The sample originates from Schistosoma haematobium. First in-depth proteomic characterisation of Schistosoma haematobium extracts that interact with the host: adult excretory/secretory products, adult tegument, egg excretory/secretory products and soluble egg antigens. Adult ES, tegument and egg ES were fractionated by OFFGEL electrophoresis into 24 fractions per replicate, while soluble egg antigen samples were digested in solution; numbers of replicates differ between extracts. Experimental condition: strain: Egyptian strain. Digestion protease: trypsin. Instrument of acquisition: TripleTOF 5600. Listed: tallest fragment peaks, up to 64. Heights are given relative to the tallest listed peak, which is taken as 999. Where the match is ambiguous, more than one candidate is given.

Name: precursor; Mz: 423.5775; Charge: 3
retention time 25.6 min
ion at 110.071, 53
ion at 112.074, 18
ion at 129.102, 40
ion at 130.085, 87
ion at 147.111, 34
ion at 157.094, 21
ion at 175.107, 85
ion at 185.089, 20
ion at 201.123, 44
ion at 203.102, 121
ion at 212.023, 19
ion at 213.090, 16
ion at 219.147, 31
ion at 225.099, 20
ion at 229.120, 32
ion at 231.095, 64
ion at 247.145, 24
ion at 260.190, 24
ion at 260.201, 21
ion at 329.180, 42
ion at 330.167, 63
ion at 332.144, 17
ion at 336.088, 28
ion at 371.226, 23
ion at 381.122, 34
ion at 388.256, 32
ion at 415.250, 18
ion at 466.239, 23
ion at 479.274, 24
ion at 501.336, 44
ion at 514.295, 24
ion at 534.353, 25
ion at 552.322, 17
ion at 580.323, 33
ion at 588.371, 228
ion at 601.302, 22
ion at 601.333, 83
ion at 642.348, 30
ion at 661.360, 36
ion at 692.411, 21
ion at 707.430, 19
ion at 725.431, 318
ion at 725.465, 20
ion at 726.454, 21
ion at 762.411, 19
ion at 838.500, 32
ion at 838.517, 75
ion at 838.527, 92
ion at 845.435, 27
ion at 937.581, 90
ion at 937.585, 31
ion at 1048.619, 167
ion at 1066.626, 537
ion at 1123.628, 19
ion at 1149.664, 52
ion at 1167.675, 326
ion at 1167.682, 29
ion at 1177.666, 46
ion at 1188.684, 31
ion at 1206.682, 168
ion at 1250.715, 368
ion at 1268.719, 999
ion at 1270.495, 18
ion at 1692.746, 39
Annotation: {"147.111": "y1 +K", "260.201": "y2 +L", "388.256": "y3 +Q", "501.336": "y4 +I", "588.371": "y5 +S", "725.431": "y6 +H", "838.517": "y7 +I", "937.581": "y8 +V", "1066.626": "y9 +E", "1167.675": "y10 +T", "203.102": "b2 +TT", "332.144": "b3 +E", "129.102": "y1-H2O", "130.085": "y1-NH3", "371.226": "y3-NH3", "707.430": "y6-H2O", "1048.619": "y9-H2O", "1149.664": "y10-H2O", "185.089": "b2-H2O", "175.107": "a2", "1268.719": "precursor", "201.123": "int. SI", "225.099": "int. HS", "229.120": "int. EV", "329.180": "int. SIQ", "330.167": "int. TEV", "466.239": "int. HSIQ", "110.071": "imm H"}
Interpretation: TTEVIHSIQLK [almost certain]
Mass error: -2.3 ppm
Share of listed intensity explained: 70%
Bonds covered: 10 of 10
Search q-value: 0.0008
Neutral mass: 1267.711 Da
Order not shown by the fragments: none